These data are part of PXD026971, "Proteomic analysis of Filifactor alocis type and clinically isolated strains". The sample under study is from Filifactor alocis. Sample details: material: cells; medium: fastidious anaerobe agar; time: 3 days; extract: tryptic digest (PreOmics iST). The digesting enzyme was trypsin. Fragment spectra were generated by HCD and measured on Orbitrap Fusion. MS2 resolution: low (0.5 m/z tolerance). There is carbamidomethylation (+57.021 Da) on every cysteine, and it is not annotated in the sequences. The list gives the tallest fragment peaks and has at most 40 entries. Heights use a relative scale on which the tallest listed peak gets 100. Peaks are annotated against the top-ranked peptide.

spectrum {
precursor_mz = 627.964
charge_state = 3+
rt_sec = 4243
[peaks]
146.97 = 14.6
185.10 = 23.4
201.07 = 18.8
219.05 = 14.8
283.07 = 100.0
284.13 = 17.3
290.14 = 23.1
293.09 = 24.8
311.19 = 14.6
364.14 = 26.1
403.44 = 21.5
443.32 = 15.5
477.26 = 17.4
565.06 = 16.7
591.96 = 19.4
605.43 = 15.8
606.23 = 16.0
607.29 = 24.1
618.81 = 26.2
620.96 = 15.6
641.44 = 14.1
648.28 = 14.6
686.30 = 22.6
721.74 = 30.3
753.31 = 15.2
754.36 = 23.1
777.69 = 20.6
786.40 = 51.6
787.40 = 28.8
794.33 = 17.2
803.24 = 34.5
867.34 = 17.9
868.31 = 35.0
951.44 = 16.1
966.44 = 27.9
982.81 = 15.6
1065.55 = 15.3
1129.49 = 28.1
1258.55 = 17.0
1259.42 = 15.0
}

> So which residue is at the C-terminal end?
Lysine (K)

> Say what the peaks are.
146.97 y1 +K, 477.26 y4 +MAK, 867.34 y7 +NM(+15.99)E, 290.14 y7^3, 966.44 y8 +V, 1258.55 y10 +EY, 686.30 y11^2 +I, 721.74 y12^2 +A, 786.40 y13^2 +E, 311.19 b2 +FY, 620.96 y10-18^2, 293.09 b2-18, 283.07 a2, 565.06 y9^2 or b9^2, 606.23 y5 or b5-18, 753.31 y6 or b6, 868.31 b14^2 or y14^2, 1129.49 y9 or b9, 1259.42 y10+i

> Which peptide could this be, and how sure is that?
FYEAIEYVNM(+15.99)EMAKK
Assignment confidence: 0.90
Other contenders: FYEAIEYVNMEM(+15.99)AKK (prob. 0.05)
Same sequence; the site is what is uncertain.